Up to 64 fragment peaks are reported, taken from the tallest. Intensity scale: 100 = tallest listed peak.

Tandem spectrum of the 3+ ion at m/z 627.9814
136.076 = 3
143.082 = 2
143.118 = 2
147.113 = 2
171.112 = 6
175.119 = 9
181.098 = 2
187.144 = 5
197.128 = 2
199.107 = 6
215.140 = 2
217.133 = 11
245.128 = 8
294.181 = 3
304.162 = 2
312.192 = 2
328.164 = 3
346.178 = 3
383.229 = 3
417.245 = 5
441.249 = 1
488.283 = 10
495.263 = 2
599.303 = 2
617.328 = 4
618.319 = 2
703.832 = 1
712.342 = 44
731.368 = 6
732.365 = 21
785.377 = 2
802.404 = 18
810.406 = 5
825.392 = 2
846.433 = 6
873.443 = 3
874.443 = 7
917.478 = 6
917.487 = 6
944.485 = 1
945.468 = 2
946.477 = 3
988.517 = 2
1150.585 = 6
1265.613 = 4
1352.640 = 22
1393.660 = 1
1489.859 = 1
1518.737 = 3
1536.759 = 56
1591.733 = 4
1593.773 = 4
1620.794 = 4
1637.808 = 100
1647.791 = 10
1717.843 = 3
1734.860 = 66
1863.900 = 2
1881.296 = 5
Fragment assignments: no assignments
Best match: unknown
Precursor neutral mass: 1880.922 Da

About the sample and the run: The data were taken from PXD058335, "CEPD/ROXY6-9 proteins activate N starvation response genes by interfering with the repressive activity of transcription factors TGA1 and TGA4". Sample source (organism): Arabidopsis thaliana. Recorded for this sample: strain: Col-0; material: root; treatment: biotin 150 µM, 1 h; extract: streptavidin pull-down of biotinylated proteins. Peptides were produced with trypsin as the protease. The instrument was Q Exactive HF. Processing: isotope clusters collapsed and converted to charge 1; other peaks left as measured.